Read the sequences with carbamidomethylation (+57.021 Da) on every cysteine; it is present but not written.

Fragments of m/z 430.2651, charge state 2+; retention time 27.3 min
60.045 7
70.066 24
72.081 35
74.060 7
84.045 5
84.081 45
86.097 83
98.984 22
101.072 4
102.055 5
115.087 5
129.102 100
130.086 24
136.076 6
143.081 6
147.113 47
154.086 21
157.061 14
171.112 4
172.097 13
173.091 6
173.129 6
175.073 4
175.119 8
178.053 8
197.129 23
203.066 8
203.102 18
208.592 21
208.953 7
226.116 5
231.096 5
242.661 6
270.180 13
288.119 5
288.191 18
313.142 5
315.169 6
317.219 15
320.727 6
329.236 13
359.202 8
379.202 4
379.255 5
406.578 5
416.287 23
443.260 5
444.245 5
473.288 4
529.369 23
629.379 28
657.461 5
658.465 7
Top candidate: SDKLVGLK
Confidence: 99%
Modifications: none
Formula: C38H70N10O12
Precursor error: -2.1 ppm
Share of listed intensity explained: 57%
Cleavages seen: 5 of 7
Protein: DNA-directed RNA polymerase subunit beta' (rpoC, A0A9R0U633)
Organism: Amycolatopsis mediterranei
Stretches of unproven order: S1-D2, G6-L7
Interpreted peaks: 129.102 (y1-H2O) | 86.097 (Imm-L/I) | 147.113 (y1) | 84.081 (Imm-K-NH3) | 72.081 (Imm-V) | 130.086 (y1-NH3) | 416.287 (y4) | 529.369 (y5) | 317.219 (y3) | 270.180 (internal-LVG) | 329.236 (y6++) | 203.066 (b2) | 60.045 (a1) | 320.727 (y6-NH3++) | 444.245 (b4) | 657.461 (y6) | 175.073 (a2)

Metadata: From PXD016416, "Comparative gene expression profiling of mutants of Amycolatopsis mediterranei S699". Taxon: Amycolatopsis mediterranei S699. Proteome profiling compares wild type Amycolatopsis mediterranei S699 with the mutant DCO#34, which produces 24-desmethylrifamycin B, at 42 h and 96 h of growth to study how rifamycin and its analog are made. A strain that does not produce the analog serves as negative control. Conditions of this sample: material: cells. The digesting enzyme was trypsin. MS/MS acquired on Q Exactive.